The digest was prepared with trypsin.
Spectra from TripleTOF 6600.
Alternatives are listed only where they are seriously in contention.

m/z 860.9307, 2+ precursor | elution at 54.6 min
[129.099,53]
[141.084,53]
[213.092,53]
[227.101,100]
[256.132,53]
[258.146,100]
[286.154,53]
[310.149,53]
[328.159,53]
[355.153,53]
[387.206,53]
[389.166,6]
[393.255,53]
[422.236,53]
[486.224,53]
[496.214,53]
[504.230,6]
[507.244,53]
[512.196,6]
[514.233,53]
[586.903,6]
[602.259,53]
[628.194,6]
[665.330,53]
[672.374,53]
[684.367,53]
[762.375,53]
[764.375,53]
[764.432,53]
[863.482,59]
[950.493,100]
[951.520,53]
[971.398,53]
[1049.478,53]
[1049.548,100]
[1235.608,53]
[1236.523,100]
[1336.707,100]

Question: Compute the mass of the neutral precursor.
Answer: 1719.847 Da. Working: subtract the proton mass 1.00728 from the m/z, then multiply by 2.

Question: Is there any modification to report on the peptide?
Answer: No.

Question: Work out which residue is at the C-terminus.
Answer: K, lysine.

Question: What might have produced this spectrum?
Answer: ASPETWVSVVNEFQK, 99%

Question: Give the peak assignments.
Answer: y3 = 422.236 | y5 = 665.330 | y6 = 764.375 | y7 = 863.482 | y8 = 950.493 | y9 = 1049.548 | y10 = 1235.608 | y11 = 1336.707 | b3 = 256.132 | b5 = 486.224 | y1-18 = 129.099 | y2-17 = 258.146 | internal TWV = 387.206 | internal PETW = 514.233